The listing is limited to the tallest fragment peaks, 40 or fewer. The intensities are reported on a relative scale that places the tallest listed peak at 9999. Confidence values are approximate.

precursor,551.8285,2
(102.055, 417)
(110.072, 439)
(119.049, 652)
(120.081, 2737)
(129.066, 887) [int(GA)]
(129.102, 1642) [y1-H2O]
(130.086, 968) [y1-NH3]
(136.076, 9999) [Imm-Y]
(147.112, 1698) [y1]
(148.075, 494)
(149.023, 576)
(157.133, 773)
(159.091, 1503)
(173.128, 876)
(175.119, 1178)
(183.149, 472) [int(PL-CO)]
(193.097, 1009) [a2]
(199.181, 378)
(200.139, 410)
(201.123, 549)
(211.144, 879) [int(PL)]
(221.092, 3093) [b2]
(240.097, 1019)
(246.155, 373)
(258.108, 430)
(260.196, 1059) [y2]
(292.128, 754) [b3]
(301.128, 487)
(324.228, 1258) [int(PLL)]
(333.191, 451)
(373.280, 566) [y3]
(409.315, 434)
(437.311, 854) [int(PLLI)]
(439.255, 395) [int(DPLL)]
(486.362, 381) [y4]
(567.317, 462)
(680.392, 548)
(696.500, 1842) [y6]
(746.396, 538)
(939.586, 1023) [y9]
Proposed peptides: {"YGADPLLILK": "99%"}
Backbone bonds with an ion: 8 of 9 | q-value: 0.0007 | Stretches of unproven order: P5-L6

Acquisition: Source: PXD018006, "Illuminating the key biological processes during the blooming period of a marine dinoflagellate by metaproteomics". The biological material was derived from Prorocentrum donghaiense. The digesting enzyme was trypsin. Instrument and fragmentation method: Q Exactive HF, HCD.